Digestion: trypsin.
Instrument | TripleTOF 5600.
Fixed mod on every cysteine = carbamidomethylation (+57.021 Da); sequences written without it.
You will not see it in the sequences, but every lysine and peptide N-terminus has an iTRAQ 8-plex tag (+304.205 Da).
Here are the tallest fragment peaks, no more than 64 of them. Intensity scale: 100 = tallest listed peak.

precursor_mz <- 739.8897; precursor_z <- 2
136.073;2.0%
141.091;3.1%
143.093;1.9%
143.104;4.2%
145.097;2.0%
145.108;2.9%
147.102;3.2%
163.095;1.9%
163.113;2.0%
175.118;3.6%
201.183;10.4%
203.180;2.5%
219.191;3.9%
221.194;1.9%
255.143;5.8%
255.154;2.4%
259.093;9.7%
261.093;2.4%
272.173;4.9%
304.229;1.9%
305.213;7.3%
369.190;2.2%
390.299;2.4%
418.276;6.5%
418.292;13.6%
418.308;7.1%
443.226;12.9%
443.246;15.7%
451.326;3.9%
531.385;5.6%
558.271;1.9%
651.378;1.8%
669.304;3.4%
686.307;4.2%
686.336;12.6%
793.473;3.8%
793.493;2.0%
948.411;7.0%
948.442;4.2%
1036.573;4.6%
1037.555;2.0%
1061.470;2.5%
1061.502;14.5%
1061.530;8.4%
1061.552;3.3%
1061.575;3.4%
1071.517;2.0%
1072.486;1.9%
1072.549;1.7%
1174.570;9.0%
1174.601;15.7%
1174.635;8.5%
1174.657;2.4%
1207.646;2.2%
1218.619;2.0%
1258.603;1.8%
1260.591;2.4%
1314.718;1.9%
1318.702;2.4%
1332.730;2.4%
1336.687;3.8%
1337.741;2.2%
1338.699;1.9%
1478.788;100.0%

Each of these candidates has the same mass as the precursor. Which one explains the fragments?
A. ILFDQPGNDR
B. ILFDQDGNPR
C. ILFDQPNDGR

Which one? B, ILFDQDGNPR. b and y ions matched in the spectrum: 7 for A, 10 for B and 7 for C.

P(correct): 0.99
Fragment assignments: 175.118 is y1, 255.143 is y2-NH3, 272.173 is y2, 305.213 is intact tag, 369.190 is y3-NH3, 390.299 is a1, 418.292 is b1, 531.385 is b2, 558.271 is y5, 669.304 is y6-NH3, 793.473 is b4, 948.411 is y8, 1036.573 is b6, 1061.502 is y9, 1207.646 is b8, 1478.788 is prec